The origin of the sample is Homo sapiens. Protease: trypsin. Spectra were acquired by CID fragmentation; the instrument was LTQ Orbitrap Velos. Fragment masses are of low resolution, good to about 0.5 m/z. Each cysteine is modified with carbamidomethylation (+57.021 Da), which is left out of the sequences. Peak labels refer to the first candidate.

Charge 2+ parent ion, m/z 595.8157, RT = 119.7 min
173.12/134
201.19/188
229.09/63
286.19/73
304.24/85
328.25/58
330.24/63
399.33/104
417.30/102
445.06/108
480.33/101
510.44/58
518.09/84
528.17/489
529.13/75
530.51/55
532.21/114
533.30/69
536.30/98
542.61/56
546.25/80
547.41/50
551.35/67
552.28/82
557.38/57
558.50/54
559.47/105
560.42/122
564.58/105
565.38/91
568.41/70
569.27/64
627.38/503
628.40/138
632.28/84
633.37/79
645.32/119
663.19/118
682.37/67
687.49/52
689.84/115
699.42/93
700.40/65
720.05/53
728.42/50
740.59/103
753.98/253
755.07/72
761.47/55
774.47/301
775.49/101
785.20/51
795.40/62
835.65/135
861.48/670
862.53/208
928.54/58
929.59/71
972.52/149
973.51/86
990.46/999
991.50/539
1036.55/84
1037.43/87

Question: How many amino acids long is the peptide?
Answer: Length: 10 residues.

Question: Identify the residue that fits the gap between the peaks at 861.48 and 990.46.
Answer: A residue mass of 129.04, that of glutamate (E), matches the observed gap of 128.98.

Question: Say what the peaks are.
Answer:
y2 +MK(+8)	286.19
y3 +L	399.33
y4 +E	528.17
y5 +V	627.38
y6 +F	774.47
y7 +S	861.48
y8 +E	990.46
y9^2 +L	552.28
b2 +SL	201.19
b3 +E	330.24
b4 +S	417.30
b6 +FV	663.19
b9 +ELM	1036.55
y4-H2O	510.44
y8-H2O	972.52
b5-H2O	546.25
b6-H2O	645.32
a2	173.12
a5	536.30
y4 M+1	529.13
y5 M+1	628.40
y6 M+1	775.49
y7 M+1	862.53
y8-H2O M+1	973.51
y8 M+1	991.50

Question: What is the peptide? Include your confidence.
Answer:
1) SLESFVELMK(+8) 0.99

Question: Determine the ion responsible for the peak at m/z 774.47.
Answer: It is y6 at m/z 774.47: the last 6 residues (FVELMK), charge 1+.

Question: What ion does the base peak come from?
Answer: m/z 990.46 is due to y8, that is, the last 8 residues (ESFVELMK), charge 1+.